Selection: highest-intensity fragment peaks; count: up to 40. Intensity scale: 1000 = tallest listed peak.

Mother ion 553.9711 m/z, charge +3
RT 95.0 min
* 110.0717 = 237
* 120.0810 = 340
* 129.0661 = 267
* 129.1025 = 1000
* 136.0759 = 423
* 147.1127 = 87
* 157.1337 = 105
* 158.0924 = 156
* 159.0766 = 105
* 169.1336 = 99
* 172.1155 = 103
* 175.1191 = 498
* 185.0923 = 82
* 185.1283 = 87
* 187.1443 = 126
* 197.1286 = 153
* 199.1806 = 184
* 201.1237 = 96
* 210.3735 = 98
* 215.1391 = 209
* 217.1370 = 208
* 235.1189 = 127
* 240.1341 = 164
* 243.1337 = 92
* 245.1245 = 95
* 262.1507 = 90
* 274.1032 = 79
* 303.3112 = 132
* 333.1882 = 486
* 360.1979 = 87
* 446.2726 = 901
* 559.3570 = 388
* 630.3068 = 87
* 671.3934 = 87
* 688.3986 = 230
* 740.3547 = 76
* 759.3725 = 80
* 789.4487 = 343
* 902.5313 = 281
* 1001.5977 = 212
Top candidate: GAGTDEKVLTEIIASR, probability 99%
Mods: none
Calculated monoisotopic mass: 1658.8839 Da
Mass error: +4.5 ppm
Bonds covered: 10 of 15
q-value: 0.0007
Order not shown by the fragments: G1-A2, G3-K7
Peak annotations: 129.0661 = b2, 157.1337 = int. IA-CO, 158.0924 = a3, 159.0766 = int. GT, 175.1191 = y1, 185.1283 = int. IA, 187.1443 = int. LT-CO, 197.1286 = int. LT-H2O, 215.1391 = int. LT, 243.1337 = int. EI, 245.1245 = y2-NH3, 262.1507 = y2, 274.1032 = int. GTD, 333.1882 = y3, 446.2726 = y4, 559.3570 = y5, 688.3986 = y6, 740.3547 = b8-H2O, 789.4487 = y7, 902.5313 = y8, 1001.5977 = y9

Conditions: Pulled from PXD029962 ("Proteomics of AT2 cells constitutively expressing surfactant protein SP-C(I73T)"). The sample originates from Mus musculus. Proteomic comparison of isolated lung alveolar type 2 cells from postnatal day 21 mice. Mice carry the surfactant protein C I73T knock-in mutation, with or without AT2-specific Emc3 deletion, and are compared with controls. The aim is to see how Emc3 loss changes the proteome altered by the mutation. Experimental condition: strain: C57BL/6J; material: isolated lung alveolar type 2 cells; genotype: wild type (WT/CreERT). Proteolysis: trypsin. Acquisition: HCD on Q Exactive HF.